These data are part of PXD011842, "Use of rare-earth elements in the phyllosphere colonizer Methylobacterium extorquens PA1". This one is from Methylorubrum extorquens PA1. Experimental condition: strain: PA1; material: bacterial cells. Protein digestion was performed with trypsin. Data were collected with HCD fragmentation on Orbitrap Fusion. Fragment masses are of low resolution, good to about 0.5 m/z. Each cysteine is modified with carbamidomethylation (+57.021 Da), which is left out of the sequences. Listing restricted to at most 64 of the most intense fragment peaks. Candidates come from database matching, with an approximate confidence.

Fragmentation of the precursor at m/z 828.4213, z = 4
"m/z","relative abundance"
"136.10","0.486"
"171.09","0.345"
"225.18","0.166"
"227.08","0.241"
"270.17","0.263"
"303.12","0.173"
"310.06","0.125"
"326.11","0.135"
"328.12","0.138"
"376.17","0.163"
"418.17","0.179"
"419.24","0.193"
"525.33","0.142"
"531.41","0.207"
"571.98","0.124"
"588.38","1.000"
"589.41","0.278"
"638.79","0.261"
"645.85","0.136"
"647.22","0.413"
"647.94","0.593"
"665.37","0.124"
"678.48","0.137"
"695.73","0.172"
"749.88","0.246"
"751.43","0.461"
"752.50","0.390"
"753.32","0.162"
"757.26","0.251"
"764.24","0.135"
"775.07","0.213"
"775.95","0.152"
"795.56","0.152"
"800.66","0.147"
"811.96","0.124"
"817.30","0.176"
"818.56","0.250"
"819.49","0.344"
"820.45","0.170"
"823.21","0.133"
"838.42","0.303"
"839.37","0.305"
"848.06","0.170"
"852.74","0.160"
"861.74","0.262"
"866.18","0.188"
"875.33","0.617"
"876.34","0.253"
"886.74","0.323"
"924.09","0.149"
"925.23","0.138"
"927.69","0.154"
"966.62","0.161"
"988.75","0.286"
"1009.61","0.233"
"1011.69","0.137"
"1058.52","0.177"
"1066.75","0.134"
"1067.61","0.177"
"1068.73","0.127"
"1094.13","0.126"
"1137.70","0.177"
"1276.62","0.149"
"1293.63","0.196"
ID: LGVPVEGPHEADKFLLDSLPETGASYGIDGAR
Reliability: high, 99%
Modified residues: none | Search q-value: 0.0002 | Neutral mass: 3309.656 Da | Residues whose order the peaks leave open: P4-H9, E10-K13, F14-L15, L16-L19, P20-E21, G23-A24, G30-R32
Assignments:
| m/z | ion |
|---|---|
| 136.10 | imm. Y |
| 171.09 | b2+ |
| 270.17 | b3+ |
| 303.12 | y3+ |
| 418.17 | y4+ |
| 531.41 | y5+ |
| 588.38 | y6+ |
| 589.41 | y6+ iso1 |
| 665.37 | b13++ |
| 751.43 | y7+ |
| 838.42 | y8+ |
| 861.74 | y17++ |
| 886.74 | b9+ |
| 927.69 | b27+++ |
| 966.62 | y10+ |
| 1009.61 | b19++ |
| 1058.52 | b20++ or a11+ |
| 1066.75 | y31+++ |
| 1067.61 | y11+ |
| 1068.73 | y11+ iso1 |
| 1276.62 | y13-NH3+ |
| 1293.63 | y13+ |